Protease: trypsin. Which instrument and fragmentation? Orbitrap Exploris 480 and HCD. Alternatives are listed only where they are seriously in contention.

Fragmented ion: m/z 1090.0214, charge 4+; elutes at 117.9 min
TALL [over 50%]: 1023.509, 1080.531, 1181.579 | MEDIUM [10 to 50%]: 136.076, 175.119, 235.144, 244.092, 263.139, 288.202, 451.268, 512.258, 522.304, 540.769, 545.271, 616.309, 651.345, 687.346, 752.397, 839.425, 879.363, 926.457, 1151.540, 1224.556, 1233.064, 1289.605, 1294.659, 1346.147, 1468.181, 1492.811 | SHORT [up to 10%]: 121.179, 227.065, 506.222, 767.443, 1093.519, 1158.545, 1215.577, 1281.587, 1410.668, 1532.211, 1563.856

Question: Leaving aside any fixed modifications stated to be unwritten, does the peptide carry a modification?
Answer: None.

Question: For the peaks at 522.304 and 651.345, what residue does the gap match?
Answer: It works out to 129.041, which fits glutamate (E) (residue mass 129.043).

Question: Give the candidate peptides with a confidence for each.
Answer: VYQDMNQPLSHYLVSSSHNTYLLEDQLTGPSSTEAYIR
Probability: 0.99

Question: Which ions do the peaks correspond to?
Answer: 136.076 -> immonium Y, 175.119 -> y1+, 235.144 -> a2+, 244.092 -> int(QD), 263.139 -> b2+, 288.202 -> y2+, 451.268 -> y3+, 506.222 -> b4+, 512.258 -> y9++, 522.304 -> y4+, 540.769 -> y10++, 651.345 -> y5+, 752.397 -> y6+, 839.425 -> y7+, 879.363 -> b7+, 926.457 -> y8+, 1023.509 -> y9+, 1080.531 -> y10+, 1151.540 -> b20++, 1181.579 -> y11+, 1224.556 -> b21-NH3++, 1233.064 -> b21++, 1289.605 -> b22++, 1294.659 -> y12+, 1346.147 -> b23++, 1410.668 -> b24++, 1468.181 -> b25++, 1532.211 -> b26++

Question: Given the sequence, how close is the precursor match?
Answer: The theoretical value, m/z 1090.0234, yields a relative error of -1.8 ppm.

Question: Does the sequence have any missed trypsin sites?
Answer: No site was missed.